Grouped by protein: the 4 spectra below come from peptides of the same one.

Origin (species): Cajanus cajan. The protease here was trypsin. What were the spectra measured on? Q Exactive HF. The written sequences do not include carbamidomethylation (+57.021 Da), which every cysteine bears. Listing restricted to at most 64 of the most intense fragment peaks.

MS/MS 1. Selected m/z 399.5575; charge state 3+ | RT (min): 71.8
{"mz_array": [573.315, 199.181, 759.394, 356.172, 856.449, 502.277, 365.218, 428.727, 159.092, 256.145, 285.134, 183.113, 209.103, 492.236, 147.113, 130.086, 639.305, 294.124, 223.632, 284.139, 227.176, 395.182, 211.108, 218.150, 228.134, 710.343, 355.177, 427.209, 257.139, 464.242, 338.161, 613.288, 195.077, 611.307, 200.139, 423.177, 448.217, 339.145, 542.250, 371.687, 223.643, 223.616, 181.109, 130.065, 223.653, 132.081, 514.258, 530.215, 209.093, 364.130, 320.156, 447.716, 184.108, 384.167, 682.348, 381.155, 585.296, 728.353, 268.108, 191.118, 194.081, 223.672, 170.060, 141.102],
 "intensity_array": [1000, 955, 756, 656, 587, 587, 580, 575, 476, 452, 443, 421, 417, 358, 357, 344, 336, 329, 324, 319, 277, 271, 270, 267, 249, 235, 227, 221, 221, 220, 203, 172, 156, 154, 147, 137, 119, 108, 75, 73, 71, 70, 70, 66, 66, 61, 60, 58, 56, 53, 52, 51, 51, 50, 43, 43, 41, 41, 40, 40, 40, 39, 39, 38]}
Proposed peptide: ILNPWAHFAK
Probability correct: 0.99
Peak assignments: 130.09 y1-NH3 | 147.11 y1 | 159.09 Imm-W | 181.11 internal-AH-CO | 183.11 y3++ | 199.18 a2 | 200.14 y2-H2O | 209.10 internal-AH | 218.15 y2 | 227.18 b2 | 228.13 internal-LN | 256.15 internal-PW-CO | 257.14 internal-HF-CO | 284.14 internal-PW | 285.13 internal-HF | 355.18 internal-PWA | 356.17 internal-AHF | 365.22 y3 | 371.69 y6-NH3++ | 395.18 internal-WAH | 427.21 internal-AHFA | 428.73 y7++ | 492.24 internal-PWAH | 502.28 y4 | 542.25 internal-WAHF | 573.32 y5 | 639.31 internal-PWAHF | 710.34 internal-PWAHFA | 759.39 y6 | 856.45 y7

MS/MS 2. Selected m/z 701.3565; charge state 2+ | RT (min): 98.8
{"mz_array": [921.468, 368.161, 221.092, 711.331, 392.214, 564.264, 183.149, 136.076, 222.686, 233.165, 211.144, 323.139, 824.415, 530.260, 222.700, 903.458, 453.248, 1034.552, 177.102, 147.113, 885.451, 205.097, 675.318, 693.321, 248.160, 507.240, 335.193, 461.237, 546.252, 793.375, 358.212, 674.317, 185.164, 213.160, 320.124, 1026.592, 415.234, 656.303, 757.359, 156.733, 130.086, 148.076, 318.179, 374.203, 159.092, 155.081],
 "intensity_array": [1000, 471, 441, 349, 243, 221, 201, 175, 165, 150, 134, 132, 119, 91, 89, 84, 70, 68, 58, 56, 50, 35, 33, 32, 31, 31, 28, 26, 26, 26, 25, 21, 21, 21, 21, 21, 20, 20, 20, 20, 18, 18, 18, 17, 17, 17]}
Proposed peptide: YGFIPLFGDGSTK
Probability correct: 0.99
Peak assignments: 130.09 y1-NH3 | 136.08 Imm-Y | 147.11 y1 | 177.10 internal-GF-CO | 183.15 internal-IP-CO | 205.10 internal-GF | 211.14 internal-IP | 221.09 b2 | 248.16 y2 | 318.18 internal-GFI | 320.12 internal-FGD | 335.19 y3 | 358.21 internal-FIP | 368.16 b3 | 374.20 y4-H2O | 392.21 y4 | 415.23 internal-GFIP | 461.24 y9++ | 507.24 y5 | 530.26 internal-PLFGD | 546.25 y6-H2O | 564.26 y6 | 693.32 y7-H2O | 711.33 y7 | 824.42 y8 | 903.46 y9-H2O | 921.47 y9 | 1034.55 y10

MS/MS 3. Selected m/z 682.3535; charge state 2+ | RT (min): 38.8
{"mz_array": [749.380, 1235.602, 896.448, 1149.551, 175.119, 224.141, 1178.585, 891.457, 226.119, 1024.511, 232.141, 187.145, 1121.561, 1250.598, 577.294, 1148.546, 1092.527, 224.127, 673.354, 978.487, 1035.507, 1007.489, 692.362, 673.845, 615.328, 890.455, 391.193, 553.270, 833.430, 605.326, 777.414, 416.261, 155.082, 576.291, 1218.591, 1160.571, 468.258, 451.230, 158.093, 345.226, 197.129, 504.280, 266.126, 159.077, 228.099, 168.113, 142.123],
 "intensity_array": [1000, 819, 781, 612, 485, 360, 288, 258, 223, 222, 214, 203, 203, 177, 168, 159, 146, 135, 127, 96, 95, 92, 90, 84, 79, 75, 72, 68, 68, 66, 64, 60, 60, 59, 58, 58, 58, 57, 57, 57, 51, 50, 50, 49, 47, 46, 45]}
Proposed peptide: KGGPQFGSTISER
Probability correct: 0.99
Peak assignments: 155.08 internal-GP | 158.09 y1-NH3 | 168.11 b2-H2O | 175.12 y1 | 226.12 b3-NH3 | 391.19 y3 | 451.23 b5-NH3 | 468.26 b5 | 504.28 y4 | 605.33 y5 | 615.33 b6 | 673.35 parent-H2O++ | 673.85 parent-NH3++ | 692.36 y6 | 749.38 y7 | 896.45 y8 | 1007.49 y9-NH3 | 1024.51 y9 | 1121.56 y10 | 1160.57 y11-H2O | 1178.59 y11 | 1218.59 y12-NH3 | 1235.60 y12

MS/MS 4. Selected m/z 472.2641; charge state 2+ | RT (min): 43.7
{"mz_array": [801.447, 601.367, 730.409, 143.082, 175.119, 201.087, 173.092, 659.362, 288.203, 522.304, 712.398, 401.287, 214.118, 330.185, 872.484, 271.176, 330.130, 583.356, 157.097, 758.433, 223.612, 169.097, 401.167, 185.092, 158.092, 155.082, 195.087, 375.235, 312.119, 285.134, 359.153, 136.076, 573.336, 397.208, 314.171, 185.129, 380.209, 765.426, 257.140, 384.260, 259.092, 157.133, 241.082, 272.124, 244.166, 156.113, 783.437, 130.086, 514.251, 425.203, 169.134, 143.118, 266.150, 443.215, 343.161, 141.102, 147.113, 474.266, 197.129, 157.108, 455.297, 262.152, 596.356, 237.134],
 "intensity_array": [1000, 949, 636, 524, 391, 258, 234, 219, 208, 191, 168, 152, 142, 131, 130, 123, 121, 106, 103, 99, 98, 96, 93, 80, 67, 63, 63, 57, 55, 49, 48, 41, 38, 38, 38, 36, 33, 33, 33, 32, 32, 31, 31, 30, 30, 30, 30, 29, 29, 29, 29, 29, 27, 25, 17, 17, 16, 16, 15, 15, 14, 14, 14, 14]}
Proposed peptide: AAAEEAILR
Probability correct: 0.99
Peak assignments: 143.08 b2 | 157.11 y1-H2O | 157.13 internal-AI-CO | 158.09 y1-NH3 | 173.09 internal-AE-CO | 175.12 y1 | 185.13 internal-AI | 201.09 internal-AE | 214.12 b3 | 241.08 internal-EE-H2O | 259.09 internal-EE | 271.18 y2-NH3 | 272.12 internal-AAE | 288.20 y2 | 312.12 internal-AEE-H2O | 314.17 internal-EAI | 330.13 internal-AEE | 343.16 b4 | 384.26 y3-NH3 | 401.17 internal-AAEE | 401.29 y3 | 443.22 internal-EEAI | 455.30 y4-NH3 | 583.36 y5-H2O | 601.37 y5 | 712.40 y6-H2O | 730.41 y6 | 783.44 y7-H2O | 801.45 y7 | 872.48 y8

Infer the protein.
NAD-dependent epimerase/dehydratase domain-containing protein (KK1_002275, A0A151SML0).

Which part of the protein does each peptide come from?
AAAEEAILR (195-203), ILNPWAHFAK (223-232), YGFIPLFGDGSTK (234-246), KGGPQFGSTISER (377-389).

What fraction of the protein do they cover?
Of 396 residues, they cover 45 (11%).